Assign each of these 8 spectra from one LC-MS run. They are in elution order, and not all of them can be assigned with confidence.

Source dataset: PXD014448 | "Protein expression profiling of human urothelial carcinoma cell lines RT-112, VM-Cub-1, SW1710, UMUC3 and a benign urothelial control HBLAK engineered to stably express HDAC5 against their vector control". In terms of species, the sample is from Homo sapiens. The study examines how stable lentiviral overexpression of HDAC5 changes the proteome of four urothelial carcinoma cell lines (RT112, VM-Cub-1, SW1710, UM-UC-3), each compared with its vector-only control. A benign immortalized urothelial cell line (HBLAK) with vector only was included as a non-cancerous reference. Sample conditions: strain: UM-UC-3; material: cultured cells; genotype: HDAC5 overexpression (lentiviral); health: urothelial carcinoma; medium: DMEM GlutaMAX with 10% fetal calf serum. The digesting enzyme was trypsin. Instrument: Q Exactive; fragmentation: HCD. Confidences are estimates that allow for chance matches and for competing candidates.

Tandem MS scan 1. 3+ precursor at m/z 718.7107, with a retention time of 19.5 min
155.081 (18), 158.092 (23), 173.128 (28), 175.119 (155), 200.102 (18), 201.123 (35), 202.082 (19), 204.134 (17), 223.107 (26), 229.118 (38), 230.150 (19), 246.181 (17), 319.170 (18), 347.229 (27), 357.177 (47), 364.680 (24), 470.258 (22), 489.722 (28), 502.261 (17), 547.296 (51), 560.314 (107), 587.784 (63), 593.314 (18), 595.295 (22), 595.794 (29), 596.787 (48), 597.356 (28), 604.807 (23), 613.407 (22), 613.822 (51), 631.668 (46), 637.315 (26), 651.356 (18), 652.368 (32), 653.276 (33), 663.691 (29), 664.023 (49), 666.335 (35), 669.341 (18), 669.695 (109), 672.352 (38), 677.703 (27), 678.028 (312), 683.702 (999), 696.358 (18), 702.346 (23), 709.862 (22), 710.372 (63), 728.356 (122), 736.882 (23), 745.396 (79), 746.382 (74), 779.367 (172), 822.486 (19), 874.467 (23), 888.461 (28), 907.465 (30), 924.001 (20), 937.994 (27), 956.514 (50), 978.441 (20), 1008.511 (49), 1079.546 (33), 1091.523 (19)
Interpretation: RRQEQIQAM(+57.02)PLADSQAVR
P(correct): 0.35
Next best: other (0.65)
Peak assignments:
* 158.092 = y1-NH3
* 175.119 = y1
* 470.258 = b7 2+
* 560.314 = y5
* 696.358 = b11-NH3 2+
* 746.382 = y7
* 956.514 = y9

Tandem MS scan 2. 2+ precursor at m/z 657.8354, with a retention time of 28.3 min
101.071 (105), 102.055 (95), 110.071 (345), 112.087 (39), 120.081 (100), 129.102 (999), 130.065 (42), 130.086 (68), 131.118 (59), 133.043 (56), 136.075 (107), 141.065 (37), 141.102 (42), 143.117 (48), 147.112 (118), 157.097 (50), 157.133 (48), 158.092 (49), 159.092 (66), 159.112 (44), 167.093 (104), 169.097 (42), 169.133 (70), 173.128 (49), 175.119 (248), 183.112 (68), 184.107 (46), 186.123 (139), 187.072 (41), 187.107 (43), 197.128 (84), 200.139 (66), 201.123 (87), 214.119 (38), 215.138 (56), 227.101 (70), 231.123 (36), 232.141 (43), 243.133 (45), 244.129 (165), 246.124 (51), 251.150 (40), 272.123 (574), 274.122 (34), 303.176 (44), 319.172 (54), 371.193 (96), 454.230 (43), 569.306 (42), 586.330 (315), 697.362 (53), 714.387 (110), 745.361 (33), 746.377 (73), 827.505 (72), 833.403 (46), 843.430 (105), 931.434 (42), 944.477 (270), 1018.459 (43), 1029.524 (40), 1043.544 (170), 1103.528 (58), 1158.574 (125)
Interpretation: (+57.02)-VDVTEQPGLSGR
P(correct): 0.85
Next best: other (0.15)
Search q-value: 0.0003
Source protein: Thioredoxin-related transmembrane protein 1 (TMX1, Q9H3N1)
Peak assignments:
* 101.071 = imm. Q
* 102.055 = imm. E
* 112.087 = imm. R-NH3
* 129.102 = a1
* 157.097 = b1
* 158.092 = y1-NH3
* 173.128 = int VT-CO
* 175.119 = y1
* 183.112 = int VT-H2O
* 201.123 = int VT
* 232.141 = y2
* 244.129 = a2
* 272.123 = b2
* 319.172 = y3
* 371.193 = b3
* 454.230 = b4-H2O
* 569.306 = y6-NH3
* 586.330 = y6
* 697.362 = y7-NH3
* 714.387 = y7
* 843.430 = y8
* 944.477 = y9
* 1043.544 = y10
* 1158.574 = y11

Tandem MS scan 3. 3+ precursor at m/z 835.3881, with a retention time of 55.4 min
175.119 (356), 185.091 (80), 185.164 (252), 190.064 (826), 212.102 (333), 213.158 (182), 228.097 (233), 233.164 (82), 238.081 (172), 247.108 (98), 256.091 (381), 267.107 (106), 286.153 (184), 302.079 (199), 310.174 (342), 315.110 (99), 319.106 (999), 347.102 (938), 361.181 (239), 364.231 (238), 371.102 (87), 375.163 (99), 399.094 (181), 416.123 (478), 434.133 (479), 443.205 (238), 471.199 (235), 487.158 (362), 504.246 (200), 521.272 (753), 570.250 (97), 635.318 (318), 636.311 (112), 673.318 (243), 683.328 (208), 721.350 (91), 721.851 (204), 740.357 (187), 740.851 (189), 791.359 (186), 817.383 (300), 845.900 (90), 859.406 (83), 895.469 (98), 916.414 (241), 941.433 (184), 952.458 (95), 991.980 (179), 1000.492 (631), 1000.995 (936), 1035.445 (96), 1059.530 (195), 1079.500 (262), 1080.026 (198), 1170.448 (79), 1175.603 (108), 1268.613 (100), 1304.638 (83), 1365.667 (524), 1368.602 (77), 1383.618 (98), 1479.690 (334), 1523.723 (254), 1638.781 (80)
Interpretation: (+57.02)-C(+57.02)ESAPGC(+57.02)GVWQRPVIDNPNYK
P(correct): 0.40
Next best: other (0.60)
Peak assignments:
* 185.164 = int VI-CO
* 190.064 = a1
* 212.102 = int NP
* 213.158 = int VI
* 286.153 = int VW
* 310.174 = y2
* 315.110 = int PGC(+57.02)
* 319.106 = a2
* 347.102 = b2
* 375.163 = int PNY
* 416.123 = b3-H2O
* 434.133 = b3
* 471.199 = int PGC(+57.02)GV
* 487.158 = b4-H2O
* 504.246 = y4-NH3
* 521.272 = y4
* 635.318 = y5
* 991.980 = y17-NH3 2+
* 1000.492 = y17 2+
* 1000.995 = y17 2+ isotope

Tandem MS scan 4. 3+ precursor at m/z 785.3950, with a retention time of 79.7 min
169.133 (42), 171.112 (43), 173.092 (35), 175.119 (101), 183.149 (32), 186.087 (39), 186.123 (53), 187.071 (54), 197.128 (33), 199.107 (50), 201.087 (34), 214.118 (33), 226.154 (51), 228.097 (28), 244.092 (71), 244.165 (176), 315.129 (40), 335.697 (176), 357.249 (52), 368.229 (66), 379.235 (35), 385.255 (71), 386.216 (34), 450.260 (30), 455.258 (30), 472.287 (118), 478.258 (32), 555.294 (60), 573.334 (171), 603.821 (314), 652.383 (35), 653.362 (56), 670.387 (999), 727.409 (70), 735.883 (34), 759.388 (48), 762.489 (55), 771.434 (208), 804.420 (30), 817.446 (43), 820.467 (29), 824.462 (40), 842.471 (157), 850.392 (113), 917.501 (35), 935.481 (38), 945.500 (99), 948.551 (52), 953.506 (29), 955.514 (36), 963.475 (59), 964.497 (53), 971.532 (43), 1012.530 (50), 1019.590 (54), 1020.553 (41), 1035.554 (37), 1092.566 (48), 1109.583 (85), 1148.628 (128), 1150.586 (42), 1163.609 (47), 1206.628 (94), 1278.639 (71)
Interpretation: (+42.01)-GAGSYTIM(+15.99)VLFADQATPTSPIR
P(correct): 0.40
Next best: other (0.60)
Peak assignments:
* 171.112 = int TP-CO
* 173.092 = int AT
* 175.119 = y1
* 187.071 = int AD
* 199.107 = int TP
* 228.097 = b3
* 244.092 = int DQ
* 315.129 = b4
* 335.697 = y6 2+
* 368.229 = y3-NH3
* 385.255 = y3
* 386.216 = y7 2+
* 455.258 = y4-NH3
* 472.287 = y4
* 573.334 = y5
* 652.383 = y6-H2O
* 653.362 = y6-NH3
* 670.387 = y6
* 771.434 = y7
* 824.462 = y8-H2O
* 842.471 = y8
* 953.506 = y9-NH3

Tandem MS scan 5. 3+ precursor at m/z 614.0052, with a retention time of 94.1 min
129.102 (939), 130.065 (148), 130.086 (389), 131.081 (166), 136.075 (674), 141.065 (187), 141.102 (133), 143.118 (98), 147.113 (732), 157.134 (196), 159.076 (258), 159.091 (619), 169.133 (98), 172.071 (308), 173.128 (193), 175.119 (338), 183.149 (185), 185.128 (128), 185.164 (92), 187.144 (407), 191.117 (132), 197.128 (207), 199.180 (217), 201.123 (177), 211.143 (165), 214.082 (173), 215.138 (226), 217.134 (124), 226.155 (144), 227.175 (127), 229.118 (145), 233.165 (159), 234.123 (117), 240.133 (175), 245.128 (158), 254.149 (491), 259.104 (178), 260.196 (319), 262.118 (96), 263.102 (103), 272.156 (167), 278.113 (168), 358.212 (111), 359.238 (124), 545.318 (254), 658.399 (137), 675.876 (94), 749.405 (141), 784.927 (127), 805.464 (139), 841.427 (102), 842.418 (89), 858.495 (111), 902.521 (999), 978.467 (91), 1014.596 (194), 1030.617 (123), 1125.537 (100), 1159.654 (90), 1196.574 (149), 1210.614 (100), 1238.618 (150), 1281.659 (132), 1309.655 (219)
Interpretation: GTLAFDEYGRPFLIIK
P(correct): 0.90
Next best: none
Source protein: T-complex protein 1 subunit epsilon (CCT5, P48643)
Peak assignments:
* 129.102 = y1-H2O
* 130.086 = y1-NH3
* 131.081 = a2
* 136.075 = imm. Y
* 141.065 = b2-H2O
* 147.113 = y1
* 159.076 = b2
* 187.144 = y3 2+
* 254.149 = b3-H2O
* 260.196 = y2
* 358.212 = int PFL
* 675.876 = y11 2+
* 749.405 = y12 2+
* 784.927 = y13 2+

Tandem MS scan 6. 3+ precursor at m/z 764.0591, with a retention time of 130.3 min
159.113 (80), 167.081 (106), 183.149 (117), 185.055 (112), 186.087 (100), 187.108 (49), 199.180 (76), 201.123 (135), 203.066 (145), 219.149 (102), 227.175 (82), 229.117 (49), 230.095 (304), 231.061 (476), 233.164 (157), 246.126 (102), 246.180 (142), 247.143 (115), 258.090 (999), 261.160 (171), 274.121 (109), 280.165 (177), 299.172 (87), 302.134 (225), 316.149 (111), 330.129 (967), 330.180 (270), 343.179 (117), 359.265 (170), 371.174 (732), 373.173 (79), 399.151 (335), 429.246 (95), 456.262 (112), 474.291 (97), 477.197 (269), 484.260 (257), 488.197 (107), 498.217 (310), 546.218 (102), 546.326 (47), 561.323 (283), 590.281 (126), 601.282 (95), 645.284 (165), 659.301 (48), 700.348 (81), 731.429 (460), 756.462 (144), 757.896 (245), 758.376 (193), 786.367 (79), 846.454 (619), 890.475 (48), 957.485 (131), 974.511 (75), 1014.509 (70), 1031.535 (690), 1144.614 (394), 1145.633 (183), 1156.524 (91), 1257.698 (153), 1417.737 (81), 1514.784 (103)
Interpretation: DDVFLSVPC(+57.02)ILGQN(+0.98)GISDLVK
P(correct): 0.99
Next best: none
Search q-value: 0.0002
Source protein: L-lactate dehydrogenase A chain (LDHA, P00338)
Peak assignments:
* 159.113 = int SV-CO
* 186.087 = int GQ
* 187.108 = int SV
* 199.180 = int IL-CO
* 201.123 = int LS
* 203.066 = a2
* 219.149 = int VF-CO
* 227.175 = int IL
* 229.117 = int DL
* 230.095 = int PC(+57.02)-CO
* 231.061 = b2
* 233.164 = int FL-CO
* 246.126 = int C(+57.02)I-CO
* 246.180 = y2
* 247.143 = int VF
* 258.090 = int PC(+57.02)
* 261.160 = int FL
* 274.121 = int C(+57.02)I
* 299.172 = int LGQ
* 302.134 = a3
* 316.149 = int ISD
* 330.129 = b3
* 359.265 = y3
* 371.174 = int PC(+57.02)I
* 373.173 = int N(+0.98)GIS
* 474.291 = y4
* 477.197 = b4
* 484.260 = int PC(+57.02)IL
* 561.323 = y5
* 590.281 = b5
* 659.301 = b6-H2O
* 731.429 = y7
* 757.896 = y14 2+
* 758.376 = prec-NH3 3+
* 846.454 = y8
* 957.485 = y9-NH3
* 974.511 = y9
* 1014.509 = y10-NH3
* 1031.535 = y10
* 1144.614 = y11
* 1257.698 = y12
* 1417.737 = y13
* 1514.784 = y14

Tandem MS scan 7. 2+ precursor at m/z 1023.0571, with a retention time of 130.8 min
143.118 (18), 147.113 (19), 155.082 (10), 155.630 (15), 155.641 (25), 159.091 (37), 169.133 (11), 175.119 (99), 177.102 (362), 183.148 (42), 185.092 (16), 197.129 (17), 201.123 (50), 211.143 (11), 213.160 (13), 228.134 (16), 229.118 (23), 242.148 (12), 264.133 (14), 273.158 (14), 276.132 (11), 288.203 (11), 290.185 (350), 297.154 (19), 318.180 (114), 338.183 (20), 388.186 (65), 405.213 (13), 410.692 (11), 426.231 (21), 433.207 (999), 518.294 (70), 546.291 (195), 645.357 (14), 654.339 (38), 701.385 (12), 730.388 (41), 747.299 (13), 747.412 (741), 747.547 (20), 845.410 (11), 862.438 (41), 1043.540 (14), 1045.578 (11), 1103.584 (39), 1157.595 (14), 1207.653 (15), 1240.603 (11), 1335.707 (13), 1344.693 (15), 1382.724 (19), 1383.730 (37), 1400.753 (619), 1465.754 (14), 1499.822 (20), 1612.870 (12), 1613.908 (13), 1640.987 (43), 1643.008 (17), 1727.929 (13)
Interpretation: (+57.02)-FLDLVPSLQLDPAQIYR
P(correct): 0.75
Next best: other (0.25)
Peak assignments:
* 169.133 = int VP-CO
* 175.119 = y1
* 177.102 = a1
* 185.092 = int PS
* 197.129 = int VP
* 201.123 = int SL
* 213.160 = int LV
* 229.118 = int LD
* 242.148 = int LQ
* 290.185 = a2
* 297.154 = int PAQ
* 318.180 = b2
* 338.183 = y2
* 405.213 = a3
* 426.231 = int PSLQ
* 433.207 = b3
* 518.294 = a4
* 546.291 = b4
* 645.357 = b5
* 730.388 = y6-NH3
* 747.412 = y6
* 845.410 = y7-NH3
* 862.438 = y7
* 1103.584 = y9
* 1382.724 = y12-H2O
* 1383.730 = y12-NH3
* 1400.753 = y12
* 1499.822 = y13
* 1727.929 = y15

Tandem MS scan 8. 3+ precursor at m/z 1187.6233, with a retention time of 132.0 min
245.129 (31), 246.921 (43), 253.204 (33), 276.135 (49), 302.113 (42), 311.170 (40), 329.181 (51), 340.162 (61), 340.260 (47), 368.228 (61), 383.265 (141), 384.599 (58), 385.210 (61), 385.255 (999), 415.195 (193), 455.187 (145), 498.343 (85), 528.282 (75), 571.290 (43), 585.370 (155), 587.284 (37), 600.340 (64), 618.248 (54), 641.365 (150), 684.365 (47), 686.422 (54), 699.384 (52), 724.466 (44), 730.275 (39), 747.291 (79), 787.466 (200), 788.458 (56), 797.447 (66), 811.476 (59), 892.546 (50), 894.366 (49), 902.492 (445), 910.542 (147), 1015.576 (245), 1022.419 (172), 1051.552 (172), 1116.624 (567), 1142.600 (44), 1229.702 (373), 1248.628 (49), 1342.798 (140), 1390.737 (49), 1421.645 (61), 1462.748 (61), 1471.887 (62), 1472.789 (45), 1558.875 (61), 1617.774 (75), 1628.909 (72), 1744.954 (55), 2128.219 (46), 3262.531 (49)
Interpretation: IILWDIGVPN(+0.98)QDYEFQASQLLTLDTTSIPLR
P(correct): 0.30
Next best: IILWDIGVPNQDYEFQASQLLTLDTTSIPLR selected as M+1 (0.30); IILWDIGVPNQDYEFQASQ(+0.98)LLTLDTTSIPLR (0.10); IILWDIGVPNQDYEFQ(+0.98)ASQLLTLDTTSIPLR (0.10); other (0.20)
The extra dalton could be deamidation or an isotope peak.
Peak assignments for the first candidate:
* 276.135 = int FQ
* 302.113 = int WD
* 311.170 = int SQL-H2O
* 329.181 = int SQL
* 340.260 = b3
* 368.228 = y3-NH3
* 385.210 = int DIGV
* 385.255 = y3
* 415.195 = int LWD
* 498.343 = y4
* 528.282 = int ILWD
* 585.370 = y5
* 641.365 = b5
* 686.422 = y6
* 787.466 = y7
* 811.476 = b7
* 902.492 = y8
* 910.542 = b8
* 1015.576 = y9
* 1116.624 = y10
* 1229.702 = y11
* 1342.798 = y12
* 1628.909 = y15